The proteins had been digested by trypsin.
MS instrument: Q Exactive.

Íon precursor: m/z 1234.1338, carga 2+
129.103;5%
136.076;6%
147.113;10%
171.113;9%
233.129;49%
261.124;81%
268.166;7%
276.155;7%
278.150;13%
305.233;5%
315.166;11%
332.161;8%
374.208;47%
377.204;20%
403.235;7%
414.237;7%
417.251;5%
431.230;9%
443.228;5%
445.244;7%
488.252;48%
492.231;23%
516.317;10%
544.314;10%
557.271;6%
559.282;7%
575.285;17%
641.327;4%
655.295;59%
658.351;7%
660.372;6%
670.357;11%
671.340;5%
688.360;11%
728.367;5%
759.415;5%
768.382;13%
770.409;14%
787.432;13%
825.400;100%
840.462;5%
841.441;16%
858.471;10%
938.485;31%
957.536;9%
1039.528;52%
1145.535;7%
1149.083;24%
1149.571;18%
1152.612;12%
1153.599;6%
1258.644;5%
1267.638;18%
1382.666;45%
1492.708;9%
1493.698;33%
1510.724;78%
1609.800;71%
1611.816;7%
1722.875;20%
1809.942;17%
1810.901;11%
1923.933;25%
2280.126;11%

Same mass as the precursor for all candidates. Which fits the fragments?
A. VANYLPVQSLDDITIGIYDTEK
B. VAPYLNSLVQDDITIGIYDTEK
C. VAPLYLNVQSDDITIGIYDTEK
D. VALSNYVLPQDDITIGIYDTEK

Choice B (VAPYLNSLVQDDITIGIYDTEK). Matched fragment ions of the b and y series: 16 for A, 23 for B, 18 for C and 16 for D.

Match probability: 99%
Annotated peaks:
129.103: y(1)-H2O
136.076: imm. Y
147.113: y(1)
171.113: b(2)
233.129: int. PY-CO
261.124: int. PY
268.166: b(3)
276.155: y(2)
315.166: int. LNS
332.161: int. APY
374.208: int. PYL
377.204: y(3)
403.235: a(4)
414.237: int. NSLV
431.230: b(4)
445.244: int. APYL
488.252: int. PYLN
492.231: y(4)
516.317: a(5)
544.314: b(5)
575.285: int. PYLNS
641.327: b(6)-NH3
655.295: y(5)
658.351: b(6)
728.367: b(7)-NH3
768.382: y(6)
825.400: y(7)
840.462: b(8)-H2O
841.441: b(8)-NH3
858.471: b(8)
938.485: y(8)
957.536: b(9)
1039.528: y(9)
1149.083: y(20)++
1152.612: y(10)
1267.638: y(11)
1382.666: y(12)
1492.708: y(13)-H2O
1493.698: y(13)-NH3
1510.724: y(13)
1609.800: y(14)
1722.875: y(15)
2280.126: y(20)-NH3